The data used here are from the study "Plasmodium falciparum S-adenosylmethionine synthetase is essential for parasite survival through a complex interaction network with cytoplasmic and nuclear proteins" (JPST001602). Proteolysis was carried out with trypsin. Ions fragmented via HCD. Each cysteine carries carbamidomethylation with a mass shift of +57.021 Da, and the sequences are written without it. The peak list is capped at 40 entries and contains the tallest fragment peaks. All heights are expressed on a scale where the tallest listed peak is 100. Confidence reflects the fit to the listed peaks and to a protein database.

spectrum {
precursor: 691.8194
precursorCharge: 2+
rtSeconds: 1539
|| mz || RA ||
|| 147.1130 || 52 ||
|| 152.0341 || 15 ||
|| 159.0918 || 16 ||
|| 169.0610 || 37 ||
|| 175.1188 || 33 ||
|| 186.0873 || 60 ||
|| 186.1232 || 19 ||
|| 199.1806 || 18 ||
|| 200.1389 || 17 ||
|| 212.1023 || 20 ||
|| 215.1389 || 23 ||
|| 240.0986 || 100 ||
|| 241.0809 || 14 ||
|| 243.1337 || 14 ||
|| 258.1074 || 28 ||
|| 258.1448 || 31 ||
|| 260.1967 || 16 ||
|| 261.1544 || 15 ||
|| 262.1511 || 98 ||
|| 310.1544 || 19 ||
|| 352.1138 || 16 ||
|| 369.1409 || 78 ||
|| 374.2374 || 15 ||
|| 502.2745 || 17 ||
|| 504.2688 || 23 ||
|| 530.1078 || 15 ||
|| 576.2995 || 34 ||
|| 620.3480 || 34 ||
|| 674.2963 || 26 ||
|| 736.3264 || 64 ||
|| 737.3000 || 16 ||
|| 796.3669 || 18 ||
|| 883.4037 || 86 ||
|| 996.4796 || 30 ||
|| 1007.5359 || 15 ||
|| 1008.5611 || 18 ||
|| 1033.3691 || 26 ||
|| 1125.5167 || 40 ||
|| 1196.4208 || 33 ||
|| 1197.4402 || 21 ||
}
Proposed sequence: EQELFCSDNLK (confidence 99%)
Formula: C58H91N15O22S
Explained intensity: 47%
Bond coverage: 8 of 10
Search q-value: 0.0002
Marked peaks: 147.1130 is y1; 260.1967 is y2; 374.2374 is y3; 576.2995 is y5; 736.3264 is y6; 883.4037 is y7; 996.4796 is y8; 1125.5167 is y9; 258.1074 is b2; 240.0986 is b2-H2O; 241.0809 is b2-NH3; 369.1409 is b3-H2O; 215.1389 is int EL-CO; 243.1337 is int EL